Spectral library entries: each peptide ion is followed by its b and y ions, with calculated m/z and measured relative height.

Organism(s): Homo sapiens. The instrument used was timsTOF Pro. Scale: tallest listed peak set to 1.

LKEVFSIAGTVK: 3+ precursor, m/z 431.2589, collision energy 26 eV
242.19; 0.194 [b2]
246.18; 0.496 [y2]
294.69; 0.354 [y6²⁺]
347.23; 0.332 [y3]
352.70; 0.280 [b6²⁺]
371.23; 0.418 [b3]
404.25; 0.513 [y4]
409.24; 0.228 [b7²⁺]
470.30; 0.267 [b4]
473.27; 0.409 [b9²⁺]
475.29; 1.000 [y5]
588.37; 0.655 [y6]
589.84; 0.362 [y11²⁺]
617.37; 0.147 [b5]
675.40; 0.319 [y7]
704.40; 0.427 [b6]
817.48; 0.112 [b7]

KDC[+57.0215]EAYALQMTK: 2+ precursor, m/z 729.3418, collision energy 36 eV
248.16; 0.258 [y2]
379.20; 0.548 [y3]
404.16; 0.462 [b3]
507.26; 0.774 [y4]
533.20; 1.000 [b4]
604.24; 1.000 [b5]
620.34; 0.258 [y5]
691.38; 0.667 [y6]
767.30; 0.688 [b6]
838.34; 0.484 [b7]
854.44; 0.538 [y7]
925.48; 0.430 [y8]
951.42; 0.505 [b8]
1054.52; 0.753 [y9]
1079.48; 0.613 [b9]

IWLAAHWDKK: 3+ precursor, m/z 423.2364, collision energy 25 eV
275.21; 0.274 [y2]
300.17; 0.347 [b2]
357.19; 0.347 [y5²⁺]
390.23; 0.397 [y3]
392.71; 0.347 [y6²⁺]
428.23; 0.260 [y7²⁺]
484.77; 0.251 [y8²⁺]
576.31; 0.502 [y4]
577.81; 0.329 [y9²⁺]
713.37; 0.388 [y5]
784.41; 0.384 [y6]
855.45; 1.000 [y7]
968.53; 0.187 [y8]

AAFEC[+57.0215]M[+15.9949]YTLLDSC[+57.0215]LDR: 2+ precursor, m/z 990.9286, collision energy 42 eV
403.23; 0.667 [y3]
563.26; 0.474 [y4]
650.29; 1.000 [y5]
765.32; 0.404 [y6]
878.40; 0.947 [y7]
889.32; 0.930 [b7]
991.49; 0.684 [y8]
1103.45; 0.614 [b9]
1255.60; 0.807 [y10]

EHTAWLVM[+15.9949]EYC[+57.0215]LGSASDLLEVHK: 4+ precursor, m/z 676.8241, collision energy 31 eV
368.16; 0.567 [b3]
369.73; 0.157 [y6²⁺]
383.24; 0.366 [y3]
439.19; 0.299 [b4]
470.76; 0.485 [y8²⁺]
512.28; 0.216 [y4]
578.30; 0.746 [y11²⁺]
625.27; 1.000 [b5]
625.37; 0.343 [y5]
634.85; 0.478 [y12²⁺]
714.86; 0.500 [y13²⁺]
738.36; 0.530 [b6]
738.45; 0.090 [y6]
796.39; 0.672 [y14²⁺]
837.43; 0.537 [b7]
853.48; 0.209 [y7]
860.91; 0.731 [y15²⁺]
934.43; 0.455 [y16²⁺]
940.51; 0.261 [y8]
984.46; 0.075 [b8]
1011.55; 0.306 [y9]
1098.58; 0.515 [y10]
1113.50; 0.328 [b9]
1133.55; 0.336 [y19²⁺]
1155.60; 0.082 [y11]
1268.68; 0.075 [y12]

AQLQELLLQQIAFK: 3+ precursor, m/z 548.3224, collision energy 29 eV
294.18; 0.806 [y2]
313.19; 0.764 [b3]
365.22; 0.681 [y3]
441.25; 0.944 [b4]
478.30; 0.903 [y4]
570.29; 1.000 [b5]
606.36; 0.639 [y5]
683.37; 0.639 [b6]
734.42; 0.694 [y6]
796.46; 0.694 [b7]
847.50; 0.653 [y7]
960.59; 0.611 [y8]
1073.67; 1.000 [y9]

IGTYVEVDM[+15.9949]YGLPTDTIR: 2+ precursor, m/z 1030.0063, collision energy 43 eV
272.16; 0.817 [b3]
389.25; 0.451 [y3]
435.22; 1.000 [b4]
534.29; 0.605 [b5]
605.33; 0.747 [y5]
702.38; 1.000 [y6]
762.40; 0.761 [b7]
872.48; 0.859 [y8]
1035.55; 0.338 [y9]
1182.58; 0.563 [y10]
1187.53; 0.169 [b10]
1297.61; 0.605 [y11]
1357.63; 0.338 [b12]
1396.68; 0.141 [y12]

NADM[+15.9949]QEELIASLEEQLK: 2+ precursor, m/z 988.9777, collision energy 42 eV
260.20; 0.218 [y2]
301.11; 0.138 [b3]
388.26; 0.422 [y3]
448.15; 0.405 [b4]
517.30; 0.249 [y4]
576.21; 0.277 [b5]
646.34; 0.405 [y5]
705.25; 0.152 [b6]
759.42; 0.415 [y6]
834.29; 0.235 [b7]
846.46; 0.401 [y7]
917.49; 1.000 [y8]
947.38; 0.170 [b8]
1030.58; 0.197 [y9]
1060.46; 0.284 [b9]
1131.50; 0.239 [b10]
1143.66; 0.242 [y10]
1218.53; 0.097 [b11]
1272.70; 0.190 [y11]
1401.75; 0.135 [y12]
1529.81; 0.080 [y13]
1589.70; 0.042 [b14]